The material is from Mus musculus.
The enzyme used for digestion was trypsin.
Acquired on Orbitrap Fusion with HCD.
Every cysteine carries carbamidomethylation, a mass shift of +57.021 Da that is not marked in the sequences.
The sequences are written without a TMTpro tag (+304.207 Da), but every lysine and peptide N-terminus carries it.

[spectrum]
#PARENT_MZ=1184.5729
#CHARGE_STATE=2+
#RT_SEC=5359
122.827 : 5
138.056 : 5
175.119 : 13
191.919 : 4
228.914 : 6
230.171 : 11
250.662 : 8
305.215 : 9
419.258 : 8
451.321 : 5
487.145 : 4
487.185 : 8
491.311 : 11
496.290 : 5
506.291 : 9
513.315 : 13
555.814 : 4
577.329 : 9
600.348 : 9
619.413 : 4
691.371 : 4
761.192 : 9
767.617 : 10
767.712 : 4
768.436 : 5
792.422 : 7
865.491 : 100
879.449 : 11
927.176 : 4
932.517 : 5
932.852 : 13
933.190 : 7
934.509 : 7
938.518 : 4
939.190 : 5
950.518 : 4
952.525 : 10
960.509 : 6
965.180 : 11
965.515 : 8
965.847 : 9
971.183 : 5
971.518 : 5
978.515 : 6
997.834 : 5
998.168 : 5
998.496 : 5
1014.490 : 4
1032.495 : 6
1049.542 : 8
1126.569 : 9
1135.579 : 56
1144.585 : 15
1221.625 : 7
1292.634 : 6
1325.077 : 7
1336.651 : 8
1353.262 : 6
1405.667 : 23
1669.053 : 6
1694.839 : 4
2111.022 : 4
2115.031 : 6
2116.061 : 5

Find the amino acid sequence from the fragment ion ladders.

Precursor m/z 1184.5729, charge 2+, neutral mass 2367.131 Da.

y series, read from the C-terminus, beginning at water plus a proton (19.018):
y1 175.119: +156.101 = R
y(n) 513.315: +338.196 = a gap of unknown composition
y(n) 600.348: +87.033 = S
y(n) 768.436: +168.088 = tentatively A + P, order unknown
y(n) 865.491: +97.055 = P
y(n) 1032.495: +167.004 = S(+79.97)
Delta mass, final y ion to intact peptide (MH+): 1335.64 = a gap of unknown composition

Here is the b series, read from the N-terminus and starting from a proton (1.007):
b1 419.258: +418.251 = N with the terminal +304.21
b2 506.291: +87.033 = S
b3 577.329: +71.038 = A
b(n) 691.371: +114.042 = a mass that would fit N, or G + G
b(n) 792.422: +101.051 = T
b(n) 879.449: +87.027 = S
b(n) 978.515: +99.066 = V
b(n) 1221.625: +243.110 = tentatively G + W, order unknown
b(n) 1336.651: +115.026 = D

These singly charged ions give only part of the sequence: NSA<gap 114.042>TSV<gap 243.110>DS[Phospho]P<gap 168.088>S<gap 338.196>R.

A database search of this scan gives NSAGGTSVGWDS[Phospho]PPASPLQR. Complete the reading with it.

GG weighs 114.043, for the gap of 114.042.
GW weighs 243.101, for the gap of 243.110.
PA weighs 168.090, for the gap of 168.088.
PLQ weighs 338.195, for the gap of 338.196.
The whole peptide comes to 2367.118 Da, against 2367.131 measured.

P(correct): 99%
Fragment assignments: y1 (175.12) | y4 (513.32) | y5 (600.35) | y7 (768.44) | y8 (865.49) | y9 (1032.50) | b1 (419.26) | b2 (506.29) | b3 (577.33) | b5 (691.37) | b6 (792.42) | b7 (879.45) | b8 (978.52) | b10 (1221.63) | b11 (1336.65) | y4-NH3 (496.29) | y9-H3PO4 (934.51) | y9-H2O (1014.49) | y10-H3PO4 (1049.54) | y12-H3PO4 (1292.63) | b8-H2O (960.51) | b12-H3PO4 (1405.67) | precursor-H3PO4++ (1135.58) | tag ion (305.22)